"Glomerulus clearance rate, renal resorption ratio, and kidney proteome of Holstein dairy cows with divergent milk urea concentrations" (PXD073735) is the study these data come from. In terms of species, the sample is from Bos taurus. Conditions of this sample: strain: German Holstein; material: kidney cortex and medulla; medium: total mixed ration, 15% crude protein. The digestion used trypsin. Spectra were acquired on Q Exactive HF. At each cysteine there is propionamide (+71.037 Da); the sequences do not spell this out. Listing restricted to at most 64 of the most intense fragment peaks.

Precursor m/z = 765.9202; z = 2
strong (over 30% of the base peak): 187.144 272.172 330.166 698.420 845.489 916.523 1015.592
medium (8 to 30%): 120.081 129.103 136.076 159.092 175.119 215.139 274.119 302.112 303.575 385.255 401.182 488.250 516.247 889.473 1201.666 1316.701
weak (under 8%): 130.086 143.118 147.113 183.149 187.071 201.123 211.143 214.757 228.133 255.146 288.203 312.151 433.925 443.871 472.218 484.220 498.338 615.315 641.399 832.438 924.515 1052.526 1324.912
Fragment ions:
  175.119 y1 +R
  272.172 y2 +P
  385.255 y3 +I
  498.338 y4 +I
  641.399 y5 +E(+14.02)
  698.420 y6 +G
  845.489 y7 +F
  916.523 y8 +A
  1015.592 y9 +V
  1201.666 y10 +W
  1316.701 y11 +D
  215.139 b2 +TI
  330.166 b3 +D
  516.247 b4 +W
  615.315 b5 +V
  255.146 y2-NH3
  312.151 b3-H2O
  187.144 a2
  488.250 a4
  183.149 IP-CO internal
  211.143 IP internal
  274.119 DW-CO internal
  302.112 DW internal
  401.182 DWV internal
  472.218 DWVA internal
  120.081 imm(F)
  159.092 imm(W)
What it could be:
- TIDWVAFGE(+14.02)IIPR (fairly high)
Chemical formula: C73H111N17O19
Calculated monoisotopic mass: 1529.8242 Da
Precursor mass error: +1.1 ppm
Share of listed intensity explained: 82%
Residues the ladder does not order: T1-I2